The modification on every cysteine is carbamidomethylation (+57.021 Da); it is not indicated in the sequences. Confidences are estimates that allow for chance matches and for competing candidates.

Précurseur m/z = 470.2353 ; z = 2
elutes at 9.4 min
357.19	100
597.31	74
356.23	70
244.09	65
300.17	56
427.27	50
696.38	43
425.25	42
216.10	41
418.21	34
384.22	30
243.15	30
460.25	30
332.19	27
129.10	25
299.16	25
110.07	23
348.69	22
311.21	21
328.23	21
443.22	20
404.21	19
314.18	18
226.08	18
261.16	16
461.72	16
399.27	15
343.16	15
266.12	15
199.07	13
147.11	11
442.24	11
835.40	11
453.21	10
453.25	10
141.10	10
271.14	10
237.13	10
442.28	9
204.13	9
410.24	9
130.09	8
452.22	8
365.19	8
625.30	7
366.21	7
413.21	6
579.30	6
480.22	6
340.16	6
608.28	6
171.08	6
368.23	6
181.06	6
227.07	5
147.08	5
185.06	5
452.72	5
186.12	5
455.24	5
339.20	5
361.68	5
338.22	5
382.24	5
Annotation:
| m/z | ion |
|---|---|
| 147.11 | y(1) |
| 204.13 | y(2) |
| 261.16 | y(3) |
| 332.19 | y(4) |
| 460.25 | y(5) |
| 597.31 | y(6) |
| 299.16 | y(6)++ |
| 696.38 | y(7) |
| 348.69 | y(7)++ |
| 413.21 | y(8)++ |
| 244.09 | b(2) |
| 343.16 | b(3) |
| 480.22 | b(4) |
| 608.28 | b(5) |
| 340.16 | b(6)++ |
| 129.10 | y(1)-H2O |
| 130.09 | y(1)-NH3 |
| 186.12 | y(2)-H2O |
| 243.15 | y(3)-H2O |
| 314.18 | y(4)-H2O |
| 443.22 | y(5)-NH3 |
| 404.21 | y(8)-H2O++ |
| 226.08 | b(2)-H2O |
| 227.07 | b(2)-NH3 |
| 216.10 | a(2) |
| 452.22 | a(4) |
| 461.72 | precursor-NH3++ |
| 237.13 | internal-VH |
| 266.12 | internal-HQ |
| 365.19 | internal-VHQ |
| 110.07 | immonium H |
First choice: NEVHQAGGK
P(correct): 0.99
Molecular formula: C38H62N14O14
Monoisotopic mass: 938.4570 Da
Precursor error: -1.0 ppm
Intensity explained: 51%
Backbone bonds with an ion: 8 of 8
Protein: Saccharopine dehydrogenase (A0A0F7SZ29)
Species: Phaffia rhodozyma
Observed mass: 938.456 Da
Cleavage: one end was not made by the enzyme

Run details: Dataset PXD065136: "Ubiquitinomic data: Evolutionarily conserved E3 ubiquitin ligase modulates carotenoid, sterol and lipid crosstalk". Sample source (organism): Phaffia rhodozyma. Sample details: strain: CBS 6938; material: cells; time: 12 h culture; extract: K-ε-GG ubiquitin remnant peptide enrichment. Proteins were digested with trypsin. Acquired on Q Exactive HF-X with HCD.